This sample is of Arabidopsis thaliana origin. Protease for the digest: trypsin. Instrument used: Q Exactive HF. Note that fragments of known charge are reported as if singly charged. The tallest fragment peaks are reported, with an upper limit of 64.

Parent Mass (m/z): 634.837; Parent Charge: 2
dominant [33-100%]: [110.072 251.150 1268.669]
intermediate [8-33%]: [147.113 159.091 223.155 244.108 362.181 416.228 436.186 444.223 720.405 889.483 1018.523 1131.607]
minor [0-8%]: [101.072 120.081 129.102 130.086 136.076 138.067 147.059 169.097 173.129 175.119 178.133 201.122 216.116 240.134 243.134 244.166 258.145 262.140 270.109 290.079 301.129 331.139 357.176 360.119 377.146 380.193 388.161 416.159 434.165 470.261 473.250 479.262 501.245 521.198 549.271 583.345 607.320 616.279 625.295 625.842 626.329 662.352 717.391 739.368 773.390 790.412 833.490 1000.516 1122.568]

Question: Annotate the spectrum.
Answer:
- 147.11: y1 +K
- 262.14: y2 +D
- 436.19: y3 +C(+71.04)
- 549.27: y4 +L
- 662.35: y5 +L
- 790.41: y6 +Q
- 889.48: y7 +V
- 1018.52: y8 +E
- 1131.61: y9 +L
- 251.15: b2 +HL
- 380.19: b3 +E
- 479.26: b4 +V
- 607.32: b5 +Q
- 720.41: b6 +L
- 833.49: b7 +L
- 1122.57: b9 +C(+71.04)D
- 129.10: y1-H2O
- 130.09: y1-NH3
- 773.39: y6-NH3
- 1000.52: y8-H2O
- 362.18: b3-H2O
- 223.16: a2
- 626.33: precursor-NH3 2+
- 1268.67: precursor
- 243.13: internal LE
- 290.08: internal C(+71.04)D
- 357.18: internal EVQ
- 470.26: internal LEVQ
- 101.07: Imm-Q
- 110.07: Imm-H

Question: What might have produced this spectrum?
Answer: HLEVQLLC(+71.04)DK, probability 0.90

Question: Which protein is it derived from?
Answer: Acetyl-CoA carboxylase 1 (ACC1, Q38970), residues 271 to 280; the same sequence is also encoded elsewhere (other genes: 3).